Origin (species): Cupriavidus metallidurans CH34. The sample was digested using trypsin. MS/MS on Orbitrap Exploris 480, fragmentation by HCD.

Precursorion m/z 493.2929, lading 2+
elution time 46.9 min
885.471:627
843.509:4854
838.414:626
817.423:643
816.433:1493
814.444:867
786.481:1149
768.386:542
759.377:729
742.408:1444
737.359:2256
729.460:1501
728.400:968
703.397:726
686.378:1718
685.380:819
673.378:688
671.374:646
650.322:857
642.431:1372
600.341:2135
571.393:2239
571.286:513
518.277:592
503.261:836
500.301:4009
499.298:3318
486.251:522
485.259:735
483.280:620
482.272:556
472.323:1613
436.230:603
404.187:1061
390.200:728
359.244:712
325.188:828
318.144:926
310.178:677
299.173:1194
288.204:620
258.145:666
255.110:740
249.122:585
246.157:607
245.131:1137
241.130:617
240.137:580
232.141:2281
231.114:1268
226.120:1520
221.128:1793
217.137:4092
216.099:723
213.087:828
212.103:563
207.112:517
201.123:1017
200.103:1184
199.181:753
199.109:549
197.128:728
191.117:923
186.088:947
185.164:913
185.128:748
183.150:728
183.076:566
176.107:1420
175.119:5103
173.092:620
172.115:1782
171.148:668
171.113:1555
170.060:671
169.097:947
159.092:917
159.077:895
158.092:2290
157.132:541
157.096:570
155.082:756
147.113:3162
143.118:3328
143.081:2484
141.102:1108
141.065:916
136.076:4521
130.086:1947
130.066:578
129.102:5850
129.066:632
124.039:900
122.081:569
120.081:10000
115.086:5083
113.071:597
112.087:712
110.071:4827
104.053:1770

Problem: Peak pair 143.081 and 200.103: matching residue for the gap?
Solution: The peaks are 57.022 apart, matching glycine (G) with residue mass 57.021.

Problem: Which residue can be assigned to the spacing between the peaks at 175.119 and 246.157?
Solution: The match is alanine (A): gap 71.038, residue mass 71.037.

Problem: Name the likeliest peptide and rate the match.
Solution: AAGGSAVLLAR (confidence 0.99)

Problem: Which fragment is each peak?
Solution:
112.087: immonium R-NH3
115.086: a2
143.081: b2
158.092: y1-NH3
175.119: y1
186.088: internal-AGG
200.103: b3
216.099: internal-GSA
246.157: y2
258.145: internal-SAV
359.244: y3
472.323: y4
571.393: y5
642.431: y6
729.460: y7
786.481: y8
843.509: y9

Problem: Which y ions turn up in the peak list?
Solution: y1, y2, y3, y4, y5, y6, y7, y8 and y9.

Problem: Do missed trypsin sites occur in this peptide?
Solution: Zero missed sites.

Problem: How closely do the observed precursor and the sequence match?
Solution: Compared with the calculated m/z (493.2931), the error amounts to -0.4 ppm.

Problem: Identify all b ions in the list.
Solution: b2 and b3.